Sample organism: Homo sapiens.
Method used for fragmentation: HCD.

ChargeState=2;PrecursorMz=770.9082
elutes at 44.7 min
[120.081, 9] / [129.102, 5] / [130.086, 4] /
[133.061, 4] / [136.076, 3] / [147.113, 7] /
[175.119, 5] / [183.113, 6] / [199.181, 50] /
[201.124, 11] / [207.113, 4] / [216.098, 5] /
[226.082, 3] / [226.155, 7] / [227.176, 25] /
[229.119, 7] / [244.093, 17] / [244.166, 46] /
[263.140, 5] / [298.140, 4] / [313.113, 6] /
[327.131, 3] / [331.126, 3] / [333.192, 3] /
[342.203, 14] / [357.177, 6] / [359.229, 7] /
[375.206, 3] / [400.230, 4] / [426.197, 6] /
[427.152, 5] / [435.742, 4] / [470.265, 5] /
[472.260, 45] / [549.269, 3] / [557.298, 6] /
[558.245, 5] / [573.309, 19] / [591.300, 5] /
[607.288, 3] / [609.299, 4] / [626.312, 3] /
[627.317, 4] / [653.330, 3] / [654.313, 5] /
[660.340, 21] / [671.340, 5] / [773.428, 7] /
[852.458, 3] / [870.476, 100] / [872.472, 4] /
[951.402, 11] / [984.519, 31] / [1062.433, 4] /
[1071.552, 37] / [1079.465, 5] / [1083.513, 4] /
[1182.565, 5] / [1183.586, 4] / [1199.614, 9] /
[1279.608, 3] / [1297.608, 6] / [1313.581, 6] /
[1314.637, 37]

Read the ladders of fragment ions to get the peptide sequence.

The precursor, m/z 770.9082 with charge state 2+, has neutral mass 1539.802 Da.

We read the y series from the C-terminus, starting from water plus a proton (19.018):
y1 147.113: +128.095 = K
y2 244.166: +97.053 = P
y3 375.206: +131.040 = M
y4 472.260: +97.054 = P
y5 573.309: +101.049 = T
y6 660.340: +87.031 = S
y7 773.428: +113.088 = L/I
y8 870.476: +97.048 = P
y9 984.519: +114.043 = N
y10 1071.552: +87.033 = S
y11 1199.614: +128.062 = Q
y12 1314.637: +115.023 = D
What remains between the final y ion and the whole peptide (MH+)? 226.17 = a gap consistent with L/I + L/I

b ladder, read from the N-terminal end, beginning with a proton (1.007):
b2 227.176: +226.169 = a gap consistent with L/I + L/I
b3 342.203: +115.027 = D
b4 470.265: +128.062 = Q
b5 557.298: +87.033 = S
b6 671.340: +114.042 = N

What the steps support is [226.169 Da]DQSNPLSTPMPK; they leave the rest open. L is written for L/I.

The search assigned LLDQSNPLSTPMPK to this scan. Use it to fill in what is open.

226.169: LL, 226.168 by calculation
Total: 1539.797 Da calculated, 1539.802 Da from the precursor.

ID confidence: 99%
Fragment ions:
| m/z | ion |
|---|---|
| 129.102 | y1-H2O |
| 130.086 | y1-NH3 |
| 147.113 | y1 |
| 183.113 | internal LS-H2O |
| 199.181 | a2 |
| 201.124 | internal LS |
| 216.098 | internal QS |
| 226.155 | y2-H2O |
| 227.176 | b2 |
| 229.119 | internal LD |
| 244.093 | internal DQ |
| 244.166 | y2 |
| 313.113 | internal DQS-H2O |
| 331.126 | internal DQS |
| 342.203 | b3 |
| 357.177 | internal LDQ |
| 375.206 | y3 |
| 435.742 | y8(2+) |
| 470.265 | b4 |
| 472.260 | y4 |
| 557.298 | b5 |
| 573.309 | y5 |
| 591.300 | y11-H2O(2+) |
| 627.317 | internal PLSTPM |
| 653.330 | b6-H2O |
| 654.313 | b6-NH3 |
| 660.340 | y6 |
| 671.340 | b6 |
| 773.428 | y7 |
| 852.458 | y8-H2O |
| 870.476 | y8 |
| 984.519 | y9 |
| 1071.552 | y10 |
| 1199.614 | y11 |
| 1297.608 | y12-NH3 |
| 1314.637 | y12 |